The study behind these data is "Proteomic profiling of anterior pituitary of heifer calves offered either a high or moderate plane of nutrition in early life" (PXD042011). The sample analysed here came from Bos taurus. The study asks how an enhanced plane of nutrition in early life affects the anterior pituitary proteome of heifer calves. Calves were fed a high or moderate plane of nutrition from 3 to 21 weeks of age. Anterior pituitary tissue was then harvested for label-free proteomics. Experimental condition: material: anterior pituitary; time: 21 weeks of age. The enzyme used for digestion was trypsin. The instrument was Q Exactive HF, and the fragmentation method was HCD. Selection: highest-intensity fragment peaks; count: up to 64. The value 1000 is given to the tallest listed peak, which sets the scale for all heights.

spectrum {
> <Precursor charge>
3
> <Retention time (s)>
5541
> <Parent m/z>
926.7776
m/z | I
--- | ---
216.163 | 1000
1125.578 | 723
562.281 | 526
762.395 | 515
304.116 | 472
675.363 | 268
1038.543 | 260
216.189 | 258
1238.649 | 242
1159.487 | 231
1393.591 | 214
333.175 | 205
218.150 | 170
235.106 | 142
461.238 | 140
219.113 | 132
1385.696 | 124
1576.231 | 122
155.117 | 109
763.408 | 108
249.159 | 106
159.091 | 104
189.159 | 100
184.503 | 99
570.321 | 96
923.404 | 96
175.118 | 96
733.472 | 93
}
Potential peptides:
1. GYGLC(cam)HGTAGNAYAFLSLYSLTQDAK, 0.90
Modified residues: carbamidomethylation on C5
Formula: C124H184N32O39S
Matched intensity: 56%
Cleavages seen: 11 of 25
From protein: Glutathione S-transferase LANCL1 (LANCL1, F1MVX2)
Position in protein: 318-343
Order not shown by the fragments: G1-A12, Y13-A14, L18-Y19, A25-K26
Identified fragments: [(218.15, "y2"), (333.18, "y3"), (461.24, "y4"), (562.28, "y5"), (675.36, "y6"), (762.40, "y7"), (1038.54, "y9"), (1125.58, "y10"), (1238.65, "y11"), (1159.49, "b12"), (1393.59, "b14"), (219.11, "int(AF)"), (235.11, "int(AY)")]